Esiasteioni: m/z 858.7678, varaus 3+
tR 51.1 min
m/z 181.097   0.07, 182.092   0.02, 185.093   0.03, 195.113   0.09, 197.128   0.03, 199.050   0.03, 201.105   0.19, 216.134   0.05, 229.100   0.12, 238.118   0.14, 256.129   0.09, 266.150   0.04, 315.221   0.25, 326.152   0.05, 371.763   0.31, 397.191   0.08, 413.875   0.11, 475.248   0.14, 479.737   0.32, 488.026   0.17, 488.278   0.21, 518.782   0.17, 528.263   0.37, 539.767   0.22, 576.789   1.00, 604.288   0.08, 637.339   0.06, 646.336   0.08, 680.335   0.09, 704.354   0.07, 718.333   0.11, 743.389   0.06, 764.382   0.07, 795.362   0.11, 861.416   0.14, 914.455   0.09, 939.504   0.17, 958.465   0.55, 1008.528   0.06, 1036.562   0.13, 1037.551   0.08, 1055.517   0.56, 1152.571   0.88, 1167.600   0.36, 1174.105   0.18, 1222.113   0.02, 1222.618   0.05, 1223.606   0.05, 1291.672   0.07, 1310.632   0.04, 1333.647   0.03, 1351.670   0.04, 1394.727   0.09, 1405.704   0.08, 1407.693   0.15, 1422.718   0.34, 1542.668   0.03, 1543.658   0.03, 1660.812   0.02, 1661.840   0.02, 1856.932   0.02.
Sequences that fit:
1) MPPAPSHPVGPVPSAPPPPEQMQTK: secure, 99%
Formula: C115H180N30O33S2; Monoisotopic mass: 2573.2771 Da; Share of listed intensity explained: 66%; Bonds covered: 13 of 24; Organism: Mus musculus; Observed mass: 2573.282 Da; Residues the ladder does not order: P5-H7, P8-V9, G10-V12, P19-K25
Fragment matches:
ion	m/z
internal-PS	185.093
internal-PP	195.113
internal-PV	197.128
a2	201.105
b2	229.100
internal-APS-H2O	238.118
internal-APS	256.129
internal-PPA	266.150
b3	326.152
b4	397.191
y8²⁺	479.737
y9²⁺	528.263
y10²⁺	576.789
y13²⁺	704.354
b7	718.333
y7	861.416
b9	914.455
y8	958.465
y9	1055.517
y10	1152.571
b12	1167.600
y24²⁺	1222.113
y24²⁺ 13C	1222.618
y11	1223.606
y12	1310.632
b14	1351.670
a15	1394.727
y13	1407.693
b15	1422.718

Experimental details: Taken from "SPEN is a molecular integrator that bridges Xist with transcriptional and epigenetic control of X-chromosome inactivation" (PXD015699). Organism: Mus musculus. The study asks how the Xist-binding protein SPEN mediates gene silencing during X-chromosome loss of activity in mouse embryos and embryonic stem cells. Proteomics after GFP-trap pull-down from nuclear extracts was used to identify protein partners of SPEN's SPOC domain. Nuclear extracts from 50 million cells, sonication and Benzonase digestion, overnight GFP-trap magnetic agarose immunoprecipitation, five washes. Proteins were digested with trypsin. The instrument in this experiment was Q Exactive HF-X; ions were fragmented by HCD.